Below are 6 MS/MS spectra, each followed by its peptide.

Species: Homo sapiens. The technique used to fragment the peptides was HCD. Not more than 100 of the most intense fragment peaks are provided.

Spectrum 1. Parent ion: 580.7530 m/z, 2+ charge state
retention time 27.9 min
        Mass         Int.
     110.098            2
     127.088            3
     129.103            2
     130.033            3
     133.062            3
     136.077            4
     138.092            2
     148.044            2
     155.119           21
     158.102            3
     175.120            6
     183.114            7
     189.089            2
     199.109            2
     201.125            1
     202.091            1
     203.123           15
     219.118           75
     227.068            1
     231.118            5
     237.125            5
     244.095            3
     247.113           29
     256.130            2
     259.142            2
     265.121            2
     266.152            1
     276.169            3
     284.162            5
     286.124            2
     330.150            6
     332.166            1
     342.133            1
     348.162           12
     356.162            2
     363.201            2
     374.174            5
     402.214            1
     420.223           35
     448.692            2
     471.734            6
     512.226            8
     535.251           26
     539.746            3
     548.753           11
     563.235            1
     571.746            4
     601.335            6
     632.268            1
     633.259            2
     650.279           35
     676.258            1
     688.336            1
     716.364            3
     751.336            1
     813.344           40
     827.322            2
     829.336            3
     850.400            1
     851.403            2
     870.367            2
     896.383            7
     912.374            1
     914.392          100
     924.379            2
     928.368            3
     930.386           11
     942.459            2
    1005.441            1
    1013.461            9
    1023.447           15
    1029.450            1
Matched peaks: 914.39 is y8+, 219.12 is a2+, 813.34 is y7+, 650.28 is y6+, 420.22 is y4+, 247.11 is b2+, 535.25 is y5+, 348.16 is b3+, 548.75 is prec-CH4SO++, 1013.46 is y9+, 183.11 is b2-CH4SO+, 896.38 is y8-H2O+, 330.15 is b3-H2O+, 175.12 is y1+, 237.13 is TY-CO internal, 284.16 is b3-CH4SO+, 136.08 is Imm-Y, 571.75 is prec-H2O++, 276.17 is y2+, 265.12 is TY internal, 189.09 is ST internal, 363.20 is y3+, 259.14 is y2-NH3+, 448.69 is y8-H2O++, 201.13 is VT internal, 632.27 is y6-H2O+, 402.21 is y4-H2O+
Sequence: M[Oxidation]VTYDDGSTR (prob. 99%)
Molecular formula: C46H73N13O20S
Theoretical neutral mass: 1159.4816 Da
Stretches of unproven order: none

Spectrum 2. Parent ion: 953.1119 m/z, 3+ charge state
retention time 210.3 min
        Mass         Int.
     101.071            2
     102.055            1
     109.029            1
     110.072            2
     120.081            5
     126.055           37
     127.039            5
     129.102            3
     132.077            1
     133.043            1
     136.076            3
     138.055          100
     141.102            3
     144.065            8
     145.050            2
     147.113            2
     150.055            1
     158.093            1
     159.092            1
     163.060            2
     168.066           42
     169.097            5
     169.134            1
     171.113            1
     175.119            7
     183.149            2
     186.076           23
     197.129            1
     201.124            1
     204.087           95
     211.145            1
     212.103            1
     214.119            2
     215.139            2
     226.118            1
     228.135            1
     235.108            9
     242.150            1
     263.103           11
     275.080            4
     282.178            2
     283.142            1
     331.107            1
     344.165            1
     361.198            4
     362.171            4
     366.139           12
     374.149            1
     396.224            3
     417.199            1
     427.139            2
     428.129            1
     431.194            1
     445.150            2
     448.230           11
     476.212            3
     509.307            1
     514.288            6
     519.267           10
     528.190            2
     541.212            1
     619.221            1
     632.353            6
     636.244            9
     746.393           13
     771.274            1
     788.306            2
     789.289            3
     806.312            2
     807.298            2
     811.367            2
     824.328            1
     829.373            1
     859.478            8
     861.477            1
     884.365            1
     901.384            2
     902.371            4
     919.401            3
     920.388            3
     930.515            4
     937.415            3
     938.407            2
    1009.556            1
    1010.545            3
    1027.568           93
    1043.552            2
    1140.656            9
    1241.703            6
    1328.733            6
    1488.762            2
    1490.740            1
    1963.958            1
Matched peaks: 1027.57 is y9+, 746.39 is y6+, 448.23 is y3+, 519.27 is y4+, 1140.66 is y10+, 859.48 is y7+, 175.12 is y1+, 514.29 is y9++, 1328.73 is y12+, 1241.70 is y11+, 632.35 is y5+, 120.08 is Imm-F, 362.17 is DFV internal, 930.52 is y8+, 361.20 is y2+, 1010.55 is y9-NH3+, 476.21 is DFVN internal, 136.08 is Imm-Y, 396.22 is PALN internal, 1488.76 is y13+, 1009.56 is y9-H2O+, 509.31 is PALNL internal, 1963.96 is y17+, 159.09 is Imm-W, 158.09 is y1-NH3+, 133.04 is Imm-C(cam), 374.15 is VNC[Carbamidomethyl] internal
Sequence: [Acetyl]-M[Oxidation]SNSYPRDFVNC[Carbamidomethyl]STLPALNLASWR (prob. 90%)
Molecular formula: C124H189N35O39S2
Theoretical neutral mass: 2856.3323 Da
Stretches of unproven order: M1-R7, D8-N11

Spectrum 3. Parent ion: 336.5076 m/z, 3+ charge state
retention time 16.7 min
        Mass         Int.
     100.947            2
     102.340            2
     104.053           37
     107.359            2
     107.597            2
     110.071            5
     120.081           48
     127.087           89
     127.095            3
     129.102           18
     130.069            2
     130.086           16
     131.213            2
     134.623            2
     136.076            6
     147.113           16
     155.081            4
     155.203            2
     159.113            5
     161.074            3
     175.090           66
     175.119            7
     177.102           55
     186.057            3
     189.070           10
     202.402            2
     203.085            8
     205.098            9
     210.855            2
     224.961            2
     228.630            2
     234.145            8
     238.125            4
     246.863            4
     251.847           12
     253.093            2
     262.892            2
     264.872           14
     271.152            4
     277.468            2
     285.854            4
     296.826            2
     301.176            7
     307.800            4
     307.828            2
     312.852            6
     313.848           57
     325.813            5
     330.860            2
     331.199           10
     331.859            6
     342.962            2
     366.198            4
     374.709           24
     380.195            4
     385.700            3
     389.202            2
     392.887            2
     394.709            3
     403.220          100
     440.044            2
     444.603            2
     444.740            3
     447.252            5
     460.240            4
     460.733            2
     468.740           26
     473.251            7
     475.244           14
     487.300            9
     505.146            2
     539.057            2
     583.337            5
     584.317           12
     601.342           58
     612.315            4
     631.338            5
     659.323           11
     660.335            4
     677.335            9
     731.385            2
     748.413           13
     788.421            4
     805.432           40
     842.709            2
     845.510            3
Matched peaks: 403.22 is y7++, 175.09 is a2+, 601.34 is y5+, 177.10 is GF-CO internal, 120.08 is Imm-F, 805.43 is y7+, 104.05 is Imm-M, 468.74 is y8++, 374.71 is y6++, 129.10 is y1-H2O+, 147.11 is y1+, 130.09 is y1-NH3+, 475.24 is GFNR internal, 748.41 is y6+, 584.32 is y5-NH3+, 331.20 is y3+, 189.07 is MG internal, 205.10 is GF internal, 487.30 is y4+, 234.15 is y2+, 203.09 is b2+, 301.18 is y5++, 583.34 is y5-H2O+, 366.20 is y6-NH3++, 271.15 is NR internal, 161.07 is MG-CO internal, 394.71 is y7-NH3++, 731.39 is y6-NH3+
Sequence: AMGFNRPSK (prob. 99%)
Molecular formula: C43H70N14O12S
Theoretical neutral mass: 1006.5018 Da
Stretches of unproven order: none

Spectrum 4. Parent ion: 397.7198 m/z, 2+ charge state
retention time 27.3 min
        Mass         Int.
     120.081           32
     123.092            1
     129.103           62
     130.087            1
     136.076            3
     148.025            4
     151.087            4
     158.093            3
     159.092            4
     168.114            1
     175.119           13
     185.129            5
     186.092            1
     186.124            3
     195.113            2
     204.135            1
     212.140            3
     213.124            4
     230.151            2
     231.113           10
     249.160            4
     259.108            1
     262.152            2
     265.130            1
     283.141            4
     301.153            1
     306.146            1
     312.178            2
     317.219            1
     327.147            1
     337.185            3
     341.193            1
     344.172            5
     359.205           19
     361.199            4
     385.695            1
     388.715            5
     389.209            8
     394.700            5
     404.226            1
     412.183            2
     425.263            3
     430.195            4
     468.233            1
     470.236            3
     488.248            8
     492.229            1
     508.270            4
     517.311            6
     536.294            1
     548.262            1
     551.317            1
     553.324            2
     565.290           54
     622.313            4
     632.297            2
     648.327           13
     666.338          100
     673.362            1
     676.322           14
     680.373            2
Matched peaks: 666.34 is y5+, 565.29 is y4+, 120.08 is Imm-F, 175.12 is y1+, 648.33 is y5-H2O+, 389.21 is prec-NH3++, 344.17 is y2-NH3+, 388.72 is prec-H2O++, 508.27 is y3+, 159.09 is Imm-W, 213.12 is b2-NH3+, 361.20 is y2+, 158.09 is y1-NH3+, 212.14 is b2-H2O+, 230.15 is b2+, 548.26 is y4-NH3+, 492.23 is TGFW internal, 306.15 is TGF internal
Sequence: KTGFWR (prob. 99%)
Molecular formula: C38H55N11O8
Theoretical neutral mass: 793.4235 Da
Stretches of unproven order: none

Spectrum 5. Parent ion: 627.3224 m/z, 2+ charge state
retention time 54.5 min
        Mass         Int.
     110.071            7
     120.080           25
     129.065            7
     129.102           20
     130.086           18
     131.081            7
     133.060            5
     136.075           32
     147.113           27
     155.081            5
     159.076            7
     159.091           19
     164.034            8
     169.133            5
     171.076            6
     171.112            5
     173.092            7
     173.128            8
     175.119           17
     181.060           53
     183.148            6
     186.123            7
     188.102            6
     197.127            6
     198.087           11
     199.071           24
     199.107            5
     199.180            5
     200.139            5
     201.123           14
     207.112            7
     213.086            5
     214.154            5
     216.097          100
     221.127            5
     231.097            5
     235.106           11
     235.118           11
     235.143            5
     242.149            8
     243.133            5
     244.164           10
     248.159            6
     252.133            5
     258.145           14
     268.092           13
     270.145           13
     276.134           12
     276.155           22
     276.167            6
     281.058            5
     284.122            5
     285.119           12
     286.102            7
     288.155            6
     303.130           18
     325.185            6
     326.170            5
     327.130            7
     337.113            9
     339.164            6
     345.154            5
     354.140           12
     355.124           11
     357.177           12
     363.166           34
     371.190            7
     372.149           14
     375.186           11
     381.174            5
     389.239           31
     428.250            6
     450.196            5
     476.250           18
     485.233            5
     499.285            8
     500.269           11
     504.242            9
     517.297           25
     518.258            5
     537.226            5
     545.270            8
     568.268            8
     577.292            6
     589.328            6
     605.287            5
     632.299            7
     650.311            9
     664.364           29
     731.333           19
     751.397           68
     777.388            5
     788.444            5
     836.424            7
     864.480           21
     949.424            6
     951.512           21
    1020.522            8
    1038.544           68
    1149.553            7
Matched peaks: 216.10 is b2+, 1038.54 is y9+, 751.40 is y6+, 363.17 is SFQ internal, 389.24 is y3+, 664.36 is y5+, 147.11 is y1+, 517.30 is y4+, 120.08 is Imm-F, 199.07 is b2-NH3+, 276.16 is y2+, 864.48 is y7+, 951.51 is y8+, 129.10 is y1-H2O+, 476.25 is ISFQ internal, 130.09 is y1-NH3+, 303.13 is b3+, 201.12 is SI internal, 258.15 is y2-H2O+, 372.15 is b4-H2O+, 270.15 is SSI-H2O internal, 276.13 is FQ internal, 285.12 is b3-H2O+, 500.27 is y4-NH3+, 198.09 is b2-H2O+, 375.19 is SSIS internal, 235.11 is SF internal, 242.15 is QI internal, 499.29 is y4-H2O+, 173.13 is SI-CO internal, 286.10 is b3-NH3+, 371.19 is QIE internal, 207.11 is SF-CO internal, 188.10 is a2+, 288.16 is SSI internal, 243.13 is IE internal, 345.15 is SFQ-H2O internal, 518.26 is FQIE internal, 214.15 is QI-CO internal, 485.23 is b5-H2O+
Sequence: SQSSISFQIEK (prob. 99%)
Molecular formula: C54H88N14O20
Theoretical neutral mass: 1252.6299 Da
Stretches of unproven order: S1-Q2

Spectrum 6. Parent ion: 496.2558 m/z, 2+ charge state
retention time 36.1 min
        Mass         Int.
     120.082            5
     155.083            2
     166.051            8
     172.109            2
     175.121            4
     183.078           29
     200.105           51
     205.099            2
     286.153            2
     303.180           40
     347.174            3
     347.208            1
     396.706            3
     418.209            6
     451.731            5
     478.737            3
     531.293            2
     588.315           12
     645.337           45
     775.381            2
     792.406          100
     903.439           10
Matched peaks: 792.41 is y7+, 200.11 is b2+, 645.34 is y6+, 303.18 is y2+, 183.08 is b2-NH3+, 588.32 is y5+, 903.44 is y8-NH3+, 418.21 is y3+, 451.73 is y8-H2O++, 120.08 is Imm-F, 175.12 is y1+, 347.17 is b3+, 396.71 is y7++, 172.11 is a2+, 775.38 is y7-NH3+, 286.15 is y2-NH3+, 531.29 is y4+, 205.10 is FG internal
Sequence: AQFGGIDQR (prob. 99%)
Molecular formula: C42H66N14O14
Theoretical neutral mass: 990.4883 Da
Stretches of unproven order: A1-Q2